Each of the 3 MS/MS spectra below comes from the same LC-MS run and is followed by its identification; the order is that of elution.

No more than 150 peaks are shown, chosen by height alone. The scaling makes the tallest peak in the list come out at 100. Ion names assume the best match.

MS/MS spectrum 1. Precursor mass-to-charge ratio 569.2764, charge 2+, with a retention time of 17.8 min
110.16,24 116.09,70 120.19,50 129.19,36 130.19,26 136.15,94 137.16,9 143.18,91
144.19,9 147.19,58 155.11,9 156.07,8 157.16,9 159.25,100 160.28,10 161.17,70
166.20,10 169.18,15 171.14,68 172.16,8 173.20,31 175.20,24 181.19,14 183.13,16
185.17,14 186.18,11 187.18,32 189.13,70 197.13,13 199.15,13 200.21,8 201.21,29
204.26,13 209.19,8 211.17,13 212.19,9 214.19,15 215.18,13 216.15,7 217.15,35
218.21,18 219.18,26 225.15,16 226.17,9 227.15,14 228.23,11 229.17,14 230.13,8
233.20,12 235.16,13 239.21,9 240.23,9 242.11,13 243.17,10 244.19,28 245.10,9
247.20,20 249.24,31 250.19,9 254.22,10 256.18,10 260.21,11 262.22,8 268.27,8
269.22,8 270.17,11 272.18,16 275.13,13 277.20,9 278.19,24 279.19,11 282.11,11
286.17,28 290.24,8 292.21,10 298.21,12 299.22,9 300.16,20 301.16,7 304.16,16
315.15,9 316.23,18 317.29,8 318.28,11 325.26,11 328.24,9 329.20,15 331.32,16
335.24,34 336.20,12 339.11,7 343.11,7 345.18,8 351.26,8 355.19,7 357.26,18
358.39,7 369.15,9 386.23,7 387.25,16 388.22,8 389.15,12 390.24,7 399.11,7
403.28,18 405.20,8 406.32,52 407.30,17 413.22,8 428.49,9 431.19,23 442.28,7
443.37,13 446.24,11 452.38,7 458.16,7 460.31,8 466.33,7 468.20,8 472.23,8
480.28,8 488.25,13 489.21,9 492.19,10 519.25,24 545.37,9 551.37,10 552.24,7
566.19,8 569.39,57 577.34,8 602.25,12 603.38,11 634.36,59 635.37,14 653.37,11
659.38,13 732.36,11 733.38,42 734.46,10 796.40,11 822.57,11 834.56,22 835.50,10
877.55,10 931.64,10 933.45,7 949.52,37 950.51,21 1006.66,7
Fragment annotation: 147.19: y1, 278.19: y2, 335.24: y3, 406.32: y4, 519.25: y5, 634.36: y6, 733.38: y7, 834.56: y8, 949.52: y9, 189.13: b2, 304.16: b3, 405.20: b4, 732.36: b7, 129.19: y1-H2O, 466.33: y9-H2O++, 171.14: b2-H2O, 286.17: b3-H2O, 387.25: b4-H2O, 161.17: a2, 260.21: y2-H2O or y5++, 407.30: y4 isotope, 635.37: y6 isotope, 734.46: y7 isotope, 835.50: y8 isotope, 950.51: y9 isotope
Best candidate: STDTVDIAGMK [99%]
PTMs: none
Cleavages seen: 9 of 10
Taxon: Apis mellifera
Specificity: one end was not made by the enzyme

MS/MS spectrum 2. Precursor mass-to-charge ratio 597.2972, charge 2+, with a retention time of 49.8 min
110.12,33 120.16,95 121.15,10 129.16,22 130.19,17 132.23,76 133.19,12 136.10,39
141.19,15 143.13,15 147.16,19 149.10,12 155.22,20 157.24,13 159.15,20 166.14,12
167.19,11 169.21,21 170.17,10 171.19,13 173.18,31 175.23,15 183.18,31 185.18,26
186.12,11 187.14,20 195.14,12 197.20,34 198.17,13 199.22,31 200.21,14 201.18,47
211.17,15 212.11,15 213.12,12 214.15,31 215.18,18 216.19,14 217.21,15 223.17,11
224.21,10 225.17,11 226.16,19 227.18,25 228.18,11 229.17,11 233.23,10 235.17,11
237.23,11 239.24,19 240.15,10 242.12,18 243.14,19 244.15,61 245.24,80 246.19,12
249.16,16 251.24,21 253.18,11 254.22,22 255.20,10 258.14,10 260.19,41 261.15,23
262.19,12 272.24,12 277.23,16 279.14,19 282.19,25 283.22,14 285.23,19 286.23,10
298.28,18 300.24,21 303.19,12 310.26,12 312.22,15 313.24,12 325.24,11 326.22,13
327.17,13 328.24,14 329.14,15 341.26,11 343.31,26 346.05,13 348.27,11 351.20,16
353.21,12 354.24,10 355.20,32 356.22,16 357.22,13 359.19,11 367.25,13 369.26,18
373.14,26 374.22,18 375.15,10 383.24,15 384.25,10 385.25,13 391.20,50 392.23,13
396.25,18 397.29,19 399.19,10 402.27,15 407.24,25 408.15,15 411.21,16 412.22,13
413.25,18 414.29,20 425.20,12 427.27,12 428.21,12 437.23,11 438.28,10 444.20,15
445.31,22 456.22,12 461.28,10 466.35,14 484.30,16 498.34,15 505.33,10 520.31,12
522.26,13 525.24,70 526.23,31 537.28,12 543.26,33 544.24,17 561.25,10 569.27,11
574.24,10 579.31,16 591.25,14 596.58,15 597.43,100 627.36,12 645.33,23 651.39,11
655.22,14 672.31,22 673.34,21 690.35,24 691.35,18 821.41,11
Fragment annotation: 132.23: y1, 245.24: y2, 651.39: y5, 201.18: b2, 300.24: b3, 414.29: b4, 543.26: b5, 690.35: b6, 821.41: b7, 227.18: y2-H2O, 355.20: y3-H2O, 183.18: b2-H2O, 282.19: b3-H2O, 396.25: b4-H2O, 525.24: b5-H2O, 672.31: b6-H2O, 173.18: a2, 272.24: a3, 120.16: imm F, 526.23: b5-H2O isotope
Best candidate: EAVNEFMQLL [99%]
PTMs: none
Cleavages seen: 8 of 9
Taxon: Apis mellifera
Specificity: one end was not made by the enzyme

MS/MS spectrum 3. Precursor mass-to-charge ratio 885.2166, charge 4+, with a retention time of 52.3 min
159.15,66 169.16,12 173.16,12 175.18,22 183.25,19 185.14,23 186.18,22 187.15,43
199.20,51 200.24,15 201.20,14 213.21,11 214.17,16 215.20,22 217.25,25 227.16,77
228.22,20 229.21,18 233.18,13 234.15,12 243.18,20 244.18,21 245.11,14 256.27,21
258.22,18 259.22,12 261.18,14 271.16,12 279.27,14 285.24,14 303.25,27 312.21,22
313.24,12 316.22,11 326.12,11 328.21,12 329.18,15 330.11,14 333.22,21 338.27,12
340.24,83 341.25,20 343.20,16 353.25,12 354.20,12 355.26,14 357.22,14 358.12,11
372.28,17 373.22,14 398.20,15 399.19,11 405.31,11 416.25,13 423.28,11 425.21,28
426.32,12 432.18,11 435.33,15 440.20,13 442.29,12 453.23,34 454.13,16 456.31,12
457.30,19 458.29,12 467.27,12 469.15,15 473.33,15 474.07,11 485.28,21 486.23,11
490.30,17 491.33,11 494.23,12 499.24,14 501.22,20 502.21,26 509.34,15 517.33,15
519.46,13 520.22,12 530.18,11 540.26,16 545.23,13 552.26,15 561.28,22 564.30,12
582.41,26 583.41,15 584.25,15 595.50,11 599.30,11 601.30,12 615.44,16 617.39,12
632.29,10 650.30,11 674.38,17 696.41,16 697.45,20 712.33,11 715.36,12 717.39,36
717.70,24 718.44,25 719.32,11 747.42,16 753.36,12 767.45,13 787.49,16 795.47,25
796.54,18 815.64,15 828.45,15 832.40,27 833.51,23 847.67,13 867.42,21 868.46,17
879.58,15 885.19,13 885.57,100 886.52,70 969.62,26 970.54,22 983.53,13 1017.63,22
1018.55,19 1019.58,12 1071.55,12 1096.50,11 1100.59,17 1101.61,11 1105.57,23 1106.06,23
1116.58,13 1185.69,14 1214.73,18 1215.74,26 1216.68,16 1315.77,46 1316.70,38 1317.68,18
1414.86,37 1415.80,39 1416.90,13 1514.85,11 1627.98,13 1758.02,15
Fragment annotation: 175.18: y1, 303.25: y2, 416.25: y3, 517.33: y4, 717.39: y6, 832.40: y7, 969.62: y8, 1100.59: y9, 1214.73: y10, 1315.77: y11, 1414.86: y12, 1627.98: y14, 187.15: b2, 258.22: b3, 372.28: b4, 519.46: b5, 632.29: b6, 747.42: b7, 1017.63: b10, 1116.58: b11, 1215.74: b12, 285.24: y2-H2O, 169.16: b2-H2O, 355.26: b4-NH3, 615.44: b6-NH3, 159.15: a2, 1101.61: y9 isotope, 1216.68: b12 isotope, 1316.70: y11 isotope, 1415.80: y12 isotope
Best candidate: SVANFIDVNGVVIPELIENVVTNMHDSLTIQR selected as M+1 [90%]; else SVANFIDVNGVVIPELIENVVTN[+0.9840]MHDSLTIQR [5%]
The extra dalton could be deamidation or an isotope peak.
PTMs: none
Cleavages seen: 21 of 31
Taxon: Apis mellifera

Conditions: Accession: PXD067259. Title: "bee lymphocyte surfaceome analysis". The sample originates from Apis mellifera. The protease used was trypsin. Measured on Orbitrap Exploris 240 (HCD). Fragments were measured at unit resolution, so match them within 0.5 m/z.